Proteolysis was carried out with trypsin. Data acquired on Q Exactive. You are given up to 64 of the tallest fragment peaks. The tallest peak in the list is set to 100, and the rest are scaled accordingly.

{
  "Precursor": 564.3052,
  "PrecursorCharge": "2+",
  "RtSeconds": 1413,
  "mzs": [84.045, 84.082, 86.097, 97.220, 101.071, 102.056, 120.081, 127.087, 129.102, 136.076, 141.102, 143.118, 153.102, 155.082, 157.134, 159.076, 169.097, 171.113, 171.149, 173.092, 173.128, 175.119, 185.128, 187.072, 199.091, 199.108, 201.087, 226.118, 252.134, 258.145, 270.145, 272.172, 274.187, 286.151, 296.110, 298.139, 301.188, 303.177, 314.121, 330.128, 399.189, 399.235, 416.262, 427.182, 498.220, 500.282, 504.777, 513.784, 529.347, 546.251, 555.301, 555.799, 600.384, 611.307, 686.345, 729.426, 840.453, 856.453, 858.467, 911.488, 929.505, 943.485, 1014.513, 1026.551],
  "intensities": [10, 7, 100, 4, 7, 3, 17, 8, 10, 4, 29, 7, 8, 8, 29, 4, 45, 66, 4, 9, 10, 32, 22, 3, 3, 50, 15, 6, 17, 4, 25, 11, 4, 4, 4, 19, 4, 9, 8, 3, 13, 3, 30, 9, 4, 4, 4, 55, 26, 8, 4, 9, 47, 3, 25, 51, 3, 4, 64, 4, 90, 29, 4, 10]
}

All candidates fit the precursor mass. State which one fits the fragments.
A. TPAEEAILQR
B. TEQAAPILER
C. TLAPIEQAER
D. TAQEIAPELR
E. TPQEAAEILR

A, namely TPAEEAILQR. Looking at matched b and y ions, we get 13 for A, 3 for B, 3 for C, 4 for D and 6 for E.

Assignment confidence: almost certain, 99%
Assigned peaks: 84.045 imm E-18 | 86.097 imm L/I | 101.071 imm Q | 102.056 imm E | 141.102 internal-PA-28 | 169.097 internal-PA | 171.113 a2 | 173.092 internal-AE-28 | 175.119 y1 | 199.108 b2 | 201.087 internal-AE | 252.134 b3-18 | 270.145 b3 | 286.151 y2-17 | 298.139 internal-PAE | 303.177 y2 | 330.128 internal-AEE | 399.189 b4 | 399.235 y3-17 | 416.262 y3 | 427.182 internal-PAEE | 498.220 internal-PAEEA | 504.777 y9-18(2+) | 513.784 y9(2+) | 529.347 y4 | 555.301 prec-18(2+) | 555.799 prec-17(2+) | 600.384 y5 | 611.307 internal-PAEEAI | 729.426 y6 | 840.453 y7-18 | 858.467 y7 | 911.488 y8-18 | 929.505 y8 | 1026.551 y9
Probable second peptide in the scan: IASGLGEEVPR [z=2] - 185.128 b2 | 272.172 y2 | 500.282 y4 | 686.345 y6 | 856.453 y8 | 943.485 y9